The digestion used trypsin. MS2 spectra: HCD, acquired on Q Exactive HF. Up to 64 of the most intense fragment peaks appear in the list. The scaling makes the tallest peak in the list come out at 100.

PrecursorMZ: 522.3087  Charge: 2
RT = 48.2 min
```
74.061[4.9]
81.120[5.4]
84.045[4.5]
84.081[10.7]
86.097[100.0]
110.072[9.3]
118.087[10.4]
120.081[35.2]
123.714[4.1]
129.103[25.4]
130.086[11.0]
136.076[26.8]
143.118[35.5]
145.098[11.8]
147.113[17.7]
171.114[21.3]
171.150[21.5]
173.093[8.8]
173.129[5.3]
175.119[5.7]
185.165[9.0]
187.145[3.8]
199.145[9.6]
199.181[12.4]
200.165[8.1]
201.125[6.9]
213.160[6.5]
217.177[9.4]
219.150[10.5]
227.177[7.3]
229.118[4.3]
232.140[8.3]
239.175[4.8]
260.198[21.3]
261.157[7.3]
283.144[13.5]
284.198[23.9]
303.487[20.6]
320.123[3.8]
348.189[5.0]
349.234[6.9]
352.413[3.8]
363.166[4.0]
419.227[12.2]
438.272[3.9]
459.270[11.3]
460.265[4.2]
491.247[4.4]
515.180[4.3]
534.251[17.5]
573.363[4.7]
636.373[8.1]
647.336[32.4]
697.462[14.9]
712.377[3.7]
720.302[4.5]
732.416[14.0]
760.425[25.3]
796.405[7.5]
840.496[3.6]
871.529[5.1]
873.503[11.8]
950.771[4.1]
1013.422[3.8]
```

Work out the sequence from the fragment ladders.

Precursor: m/z 522.3087; charge: 2+; neutral mass: 1042.603 Da.

Reading the y ions from the C-terminus, with water plus a proton (19.018) as the start:
y1 147.113: +128.095 = K
y2 261.157: +114.044 = N
y3 348.189: +87.032 = S
y4 419.227: +71.038 = A
y5 534.251: +115.024 = D
y6 647.336: +113.085 = L/I
y7 760.425: +113.089 = L/I
y8 873.503: +113.078 = L/I
Subtract the last y ion from the whole peptide (MH+): 170.11 = a gap that fits A + V, or G + L/I (order open)

b ladder as read from the N-terminus, with a proton (1.007) as the base:
b2 171.114: +170.107 = a gap that fits A + V, or G + L/I (order open)
b3 284.198: +113.084 = L/I

What the steps support is <gap 170.107>LLLDASNK; they leave the rest open. L stands for leucine or isoleucine, which have the same mass.

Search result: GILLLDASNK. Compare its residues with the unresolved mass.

GI accounts for the 170.107 gap (calc. 170.106).
Peptide mass: 1042.602 Da (calculated).

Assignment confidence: secure
Explained peaks: imm(K-NH3) (84.081), imm(L/I) (86.097), y1-H2O (129.103), y1-NH3 (130.086), a2 (143.118), y1 (147.113), b2 (171.114), int(IL-CO) (199.181), int(LD-CO) (201.125), int(IL) (227.177), int(LD) (229.118), y2 (261.157), b3 (284.198), y3 (348.189), y4 (419.227), y5 (534.251), y6 (647.336), y7 (760.425), y8 (873.503)